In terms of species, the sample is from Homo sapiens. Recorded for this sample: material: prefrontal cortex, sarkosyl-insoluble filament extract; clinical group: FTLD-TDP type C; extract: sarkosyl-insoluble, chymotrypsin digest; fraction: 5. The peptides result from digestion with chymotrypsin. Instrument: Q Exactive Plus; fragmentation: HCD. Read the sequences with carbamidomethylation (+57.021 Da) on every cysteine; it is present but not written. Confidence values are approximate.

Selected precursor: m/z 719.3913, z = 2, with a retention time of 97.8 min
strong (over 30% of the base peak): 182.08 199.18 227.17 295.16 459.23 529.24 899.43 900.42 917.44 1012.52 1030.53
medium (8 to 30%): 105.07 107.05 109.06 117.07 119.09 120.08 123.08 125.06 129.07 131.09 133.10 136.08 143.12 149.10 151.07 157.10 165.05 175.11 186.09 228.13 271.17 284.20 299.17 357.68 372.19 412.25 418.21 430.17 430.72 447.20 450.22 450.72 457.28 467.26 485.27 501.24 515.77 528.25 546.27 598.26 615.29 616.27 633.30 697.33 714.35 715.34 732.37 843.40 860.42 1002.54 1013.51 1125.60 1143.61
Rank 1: QGFNVSVQGIIIY
Confidence: confident, 99%
PTMs: none; Formula: C67H104N16O19; Calculated mass: 1436.7664 Da; Precursor error: +1.2 ppm; Explained intensity: 70%; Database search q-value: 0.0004; Order not shown by the fragments: Q1-G2, F3-N4
Peak identities:
120.08,imm(F)
136.08,imm(Y)
182.08,y(1)
186.09,b(2)
199.18,int(II-CO)
227.17,int(II)
228.13,int(VQ)
284.20,int(GII)
295.16,y(2)
299.17,int(QGI)
372.19,int(SVQG)
412.25,int(QGII)
418.21,int(GFNV)
430.17,b(4)-NH3
447.20,b(4)
528.25,b(5)-H2O
529.24,b(5)-NH3
546.27,b(5)
615.29,b(6)-H2O
616.27,b(6)-NH3
633.30,b(6)
714.35,b(7)-H2O
715.34,b(7)-NH3
732.37,b(7)
843.40,b(8)-NH3
860.42,b(8)
899.43,b(9)-H2O
900.42,b(9)-NH3
917.44,b(9)
1002.54,a(10)
1012.52,b(10)-H2O
1013.51,b(10)-NH3
1030.53,b(10)
1125.60,b(11)-H2O
1143.61,b(11)